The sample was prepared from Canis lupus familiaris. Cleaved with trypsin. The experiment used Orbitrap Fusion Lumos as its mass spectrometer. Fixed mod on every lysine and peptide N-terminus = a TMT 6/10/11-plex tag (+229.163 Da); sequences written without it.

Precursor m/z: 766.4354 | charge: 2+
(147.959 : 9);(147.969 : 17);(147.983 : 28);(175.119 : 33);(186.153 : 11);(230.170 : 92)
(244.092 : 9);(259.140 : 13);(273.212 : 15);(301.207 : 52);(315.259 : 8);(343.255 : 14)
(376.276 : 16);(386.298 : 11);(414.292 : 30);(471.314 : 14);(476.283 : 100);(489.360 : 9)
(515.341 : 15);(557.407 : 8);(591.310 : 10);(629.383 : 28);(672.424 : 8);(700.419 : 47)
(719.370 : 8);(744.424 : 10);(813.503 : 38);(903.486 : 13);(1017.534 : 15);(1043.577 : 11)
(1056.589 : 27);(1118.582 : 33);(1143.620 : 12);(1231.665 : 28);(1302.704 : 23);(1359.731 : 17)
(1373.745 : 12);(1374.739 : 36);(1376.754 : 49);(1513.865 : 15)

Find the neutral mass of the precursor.
Mass (neutral) 1530.856 Da, computed as (m/z − 1.00728) × 2.

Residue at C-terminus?
The residue is arginine (R).

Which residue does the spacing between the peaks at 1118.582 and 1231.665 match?
The step is 113.083; leucine or isoleucine (L/I) has residue mass 113.084 and matches it.

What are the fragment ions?
y1 175.119
y4 476.283
y5 591.310
y6 719.370
y8 903.486
y9 1017.534
y10 1118.582
y11 1231.665
b1 301.207
b2 414.292
b3 515.341
b4 629.383
b5 700.419
b6 813.503
b8 1056.589
b9 1143.620
y2-NH3 259.140
a1 273.212
a2 386.298
a5 672.424
int(QD) 244.092
whole tag 230.170

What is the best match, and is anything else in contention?
1) ALTNAIQDSLTR | 99%

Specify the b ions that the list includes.
b1, b2, b3, b4, b5, b6, b8 and b9.